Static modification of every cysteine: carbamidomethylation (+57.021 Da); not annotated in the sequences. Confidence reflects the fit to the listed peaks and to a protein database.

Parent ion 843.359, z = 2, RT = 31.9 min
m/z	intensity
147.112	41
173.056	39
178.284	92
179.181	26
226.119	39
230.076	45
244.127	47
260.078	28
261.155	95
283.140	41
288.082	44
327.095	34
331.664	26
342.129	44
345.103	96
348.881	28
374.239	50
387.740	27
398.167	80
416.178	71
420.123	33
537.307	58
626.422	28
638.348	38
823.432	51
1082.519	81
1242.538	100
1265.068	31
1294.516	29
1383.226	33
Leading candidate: DGDGVCGSDGQTYINK
Conf.: 99%
PTMs: only the fixed ones | Explained intensity: 56% | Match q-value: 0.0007 | Order not shown by the fragments: D1-G2, G7-D9, G10-Q11
What each peak is: 147.11 -> y1; 173.06 -> b2; 230.08 -> int. GDG; 244.13 -> y2-17; 261.16 -> y2; 288.08 -> b3; 327.10 -> b4-18; 345.10 -> b4; 374.24 -> y3; 537.31 -> y4; 638.35 -> y5; 823.43 -> y7; 1082.52 -> y10; 1242.54 -> y11

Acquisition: Proteins were subjected to digestion with trypsin. The mass spectrometer used for acquisition was Orbitrap Fusion Lumos.